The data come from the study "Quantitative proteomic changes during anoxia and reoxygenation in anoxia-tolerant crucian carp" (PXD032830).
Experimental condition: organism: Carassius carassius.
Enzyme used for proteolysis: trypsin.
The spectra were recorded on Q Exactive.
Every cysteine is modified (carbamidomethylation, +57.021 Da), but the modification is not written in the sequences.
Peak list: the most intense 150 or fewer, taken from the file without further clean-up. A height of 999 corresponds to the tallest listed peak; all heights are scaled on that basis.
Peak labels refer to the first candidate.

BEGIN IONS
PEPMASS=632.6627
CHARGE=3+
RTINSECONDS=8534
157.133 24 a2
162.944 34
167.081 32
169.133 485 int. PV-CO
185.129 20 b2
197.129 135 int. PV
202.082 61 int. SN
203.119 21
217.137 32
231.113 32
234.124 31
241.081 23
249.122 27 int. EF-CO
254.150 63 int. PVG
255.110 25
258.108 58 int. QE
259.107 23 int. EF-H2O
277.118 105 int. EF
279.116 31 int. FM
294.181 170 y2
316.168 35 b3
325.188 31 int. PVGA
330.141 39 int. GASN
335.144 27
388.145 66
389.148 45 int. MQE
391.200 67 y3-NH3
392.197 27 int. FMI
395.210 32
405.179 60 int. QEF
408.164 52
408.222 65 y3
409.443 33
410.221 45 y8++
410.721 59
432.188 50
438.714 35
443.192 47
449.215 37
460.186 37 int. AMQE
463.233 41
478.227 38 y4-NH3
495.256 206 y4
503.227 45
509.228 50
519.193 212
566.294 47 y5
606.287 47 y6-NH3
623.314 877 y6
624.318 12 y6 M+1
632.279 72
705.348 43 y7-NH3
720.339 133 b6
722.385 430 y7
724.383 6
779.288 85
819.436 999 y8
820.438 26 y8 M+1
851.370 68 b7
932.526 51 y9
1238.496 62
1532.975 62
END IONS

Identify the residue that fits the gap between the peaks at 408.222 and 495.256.
gap=87.034; residue=serine (S); residue mass=87.032

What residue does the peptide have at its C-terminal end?
K = lysine.

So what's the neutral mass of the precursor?
Result 1894.966 Da; calc: (m/z − 1.00728) × 3.

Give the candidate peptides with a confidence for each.
LAMQEFMILPVGASNFK
Estimated confidence: 0.99
Alternatives: n/a

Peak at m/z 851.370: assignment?
The annotation at m/z 851.370 is b7, which stands for the first 7 residues (LAMQEFM), charge 1+.

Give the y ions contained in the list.
y2, y3, y4, y5, y6, y7, y8 and y9.